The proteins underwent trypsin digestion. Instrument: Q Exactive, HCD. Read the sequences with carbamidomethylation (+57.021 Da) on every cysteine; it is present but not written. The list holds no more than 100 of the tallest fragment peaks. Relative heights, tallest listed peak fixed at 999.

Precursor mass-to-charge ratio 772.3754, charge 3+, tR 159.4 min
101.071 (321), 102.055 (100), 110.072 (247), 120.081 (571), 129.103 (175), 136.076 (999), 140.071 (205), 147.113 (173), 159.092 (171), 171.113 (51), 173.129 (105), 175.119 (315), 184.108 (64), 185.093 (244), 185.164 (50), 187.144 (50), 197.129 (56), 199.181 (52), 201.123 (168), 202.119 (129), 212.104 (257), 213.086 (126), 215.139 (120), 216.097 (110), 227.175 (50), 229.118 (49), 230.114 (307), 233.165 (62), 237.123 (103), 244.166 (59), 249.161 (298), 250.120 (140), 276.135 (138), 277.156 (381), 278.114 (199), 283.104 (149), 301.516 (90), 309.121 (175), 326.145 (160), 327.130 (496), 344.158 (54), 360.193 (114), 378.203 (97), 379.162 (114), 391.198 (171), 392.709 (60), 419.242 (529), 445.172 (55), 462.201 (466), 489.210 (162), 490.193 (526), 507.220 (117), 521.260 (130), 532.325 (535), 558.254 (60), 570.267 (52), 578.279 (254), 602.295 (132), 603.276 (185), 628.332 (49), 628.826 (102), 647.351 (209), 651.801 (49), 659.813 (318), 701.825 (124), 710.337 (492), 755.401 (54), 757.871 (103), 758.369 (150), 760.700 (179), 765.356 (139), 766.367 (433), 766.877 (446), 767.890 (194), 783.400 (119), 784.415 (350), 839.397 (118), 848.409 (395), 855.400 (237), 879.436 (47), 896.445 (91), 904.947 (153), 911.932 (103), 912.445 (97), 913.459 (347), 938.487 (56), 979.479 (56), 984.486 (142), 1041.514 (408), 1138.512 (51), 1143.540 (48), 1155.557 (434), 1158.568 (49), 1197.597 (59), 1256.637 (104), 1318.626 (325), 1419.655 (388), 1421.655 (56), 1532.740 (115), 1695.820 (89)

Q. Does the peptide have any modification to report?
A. Negative.

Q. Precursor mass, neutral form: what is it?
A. M = (m/z − 1.00728) × 3 = 2314.104 Da.

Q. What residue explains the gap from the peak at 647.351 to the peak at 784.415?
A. The two peaks differ by 137.064; this matches histidine (H), residue mass 137.059.

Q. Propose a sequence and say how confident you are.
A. QTNYLYLTYNGAEHDLPFR
Posterior probability: 0.99
Also possible: n/a

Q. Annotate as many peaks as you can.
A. 101.071 a1, 102.055 imm E, 110.072 imm H, 120.081 imm F, 136.076 imm Y, 175.119 y1, 187.144 int LT-28, 197.129 int LT-18, 201.123 int DL-28, 202.119 a2, 212.104 b2-18, 213.086 b2-17, 215.139 int LT, 216.097 int TN, 229.118 int DL, 230.114 b2, 249.161 int YL-28, 250.120 int NY-28, 277.156 int YL, 278.114 int NY, 326.145 b3-18, 327.130 b3-17, 344.158 b3, 360.193 int YLT-18, 378.203 int YLT, 379.162 int TNY, 391.198 int NYL, 392.709 y6(2+), 419.242 y3, 489.210 b4-18, 490.193 b4-17, 507.220 b4, 521.260 y9(2+), 532.325 y4, 578.279 y10(2+), 602.295 b5-18, 603.276 b5-17, 647.351 y5, 659.813 y11(2+), 701.825 y12-17(2+), 710.337 y12(2+), 757.871 y13-18(2+), 758.369 y13-17(2+), 765.356 b6-18, 766.367 prec-18(3+), 766.877 y13(2+), 784.415 y6, 839.397 y14-18(2+), 848.409 y14(2+), 879.436 b7-17, 896.445 b7, 904.947 y15(2+), 913.459 y7, 979.479 b8-18, 984.486 y8, 1041.514 y9, 1138.512 y10-17, 1143.540 b9-17, 1155.557 y10, 1318.626 y11, 1419.655 y12, 1532.740 y13, 1695.820 y14

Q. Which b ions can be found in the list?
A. b2, b3, b4 and b7.